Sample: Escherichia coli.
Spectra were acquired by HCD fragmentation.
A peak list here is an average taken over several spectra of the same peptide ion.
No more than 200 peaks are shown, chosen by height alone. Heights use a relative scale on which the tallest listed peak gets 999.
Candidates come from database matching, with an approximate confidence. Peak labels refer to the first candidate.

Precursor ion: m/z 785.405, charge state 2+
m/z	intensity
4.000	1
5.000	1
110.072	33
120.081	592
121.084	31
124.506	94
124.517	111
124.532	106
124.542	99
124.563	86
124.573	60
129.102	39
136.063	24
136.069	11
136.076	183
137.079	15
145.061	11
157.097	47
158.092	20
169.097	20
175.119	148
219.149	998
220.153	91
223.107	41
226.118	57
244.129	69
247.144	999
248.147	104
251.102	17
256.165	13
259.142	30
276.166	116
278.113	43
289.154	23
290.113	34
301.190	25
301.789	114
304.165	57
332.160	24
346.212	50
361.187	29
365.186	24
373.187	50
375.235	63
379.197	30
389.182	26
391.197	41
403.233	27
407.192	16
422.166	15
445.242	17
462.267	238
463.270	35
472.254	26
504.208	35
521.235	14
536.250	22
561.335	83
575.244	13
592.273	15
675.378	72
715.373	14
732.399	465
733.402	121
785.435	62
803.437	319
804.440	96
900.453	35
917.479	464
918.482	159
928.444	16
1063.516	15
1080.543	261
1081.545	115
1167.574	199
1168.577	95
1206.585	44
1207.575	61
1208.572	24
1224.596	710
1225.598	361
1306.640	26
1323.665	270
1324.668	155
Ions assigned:
| m/z | ion |
|---|---|
| 175.119 | y1 |
| 276.166 | y2 |
| 375.235 | y3 |
| 462.267 | y4 |
| 561.335 | y5 |
| 675.378 | y6 |
| 732.399 | y7 |
| 803.437 | y8 |
| 917.479 | y9 |
| 1080.543 | y10 |
| 1167.574 | y11 |
| 1224.596 | y12 |
| 1323.665 | y13 |
| 247.144 | b2 |
| 346.212 | b3 |
| 403.233 | b4 |
| 158.092 | y1-NH3 |
| 259.142 | y2-NH3 |
| 445.242 | y4-NH3 |
| 715.373 | y7-NH3 |
| 900.453 | y9-NH3 |
| 1063.516 | y10-NH3 |
| 1206.585 | y12-H2O |
| 1207.575 | y12-NH3 |
| 1306.640 | y13-NH3 |
| 472.254 | b5-H2O |
| 219.149 | a2 |
| 129.102 | int(VG-CO) |
| 145.061 | int(GS) |
| 157.097 | int(VG) |
| 223.107 | int(SY-CO) |
| 226.118 | int(VGS-H2O) |
| 244.129 | int(VGS) |
| 251.102 | int(SY) |
| 278.113 | int(YN) |
| 304.165 | int(FVG) |
| 391.197 | int(FVGS) |
| 407.192 | int(VGSY) |
| 422.166 | int(GSYN) |
| 120.081 | immonium F |
| 136.076 | immonium Y |
| 121.084 | immonium F isotope |
| 137.079 | immonium Y isotope |
| 220.153 | a2 isotope |
| 248.147 | b2 isotope |
| 463.270 | y4 isotope |
| 733.402 | y7 isotope |
| 804.440 | y8 isotope |
| 918.482 | y9 isotope |
| 1081.545 | y10 isotope |
| 1168.577 | y11 isotope |
| 1208.572 | y12-NH3 isotope |
| 1225.598 | y12 isotope |
| 1324.668 | y13 isotope |
Likeliest peptide: VFVGSYNAGNVSVTR [0.99]
Theoretical neutral mass: 1568.7947 Da
Explained intensity: 87%
Backbone bonds with an ion: 13 of 14
From protein: 6-phosphogluconolactonase (pgl, P52697)
Residues: 96-110
Taxon: Escherichia coli
Order not shown by the fragments: V1-F2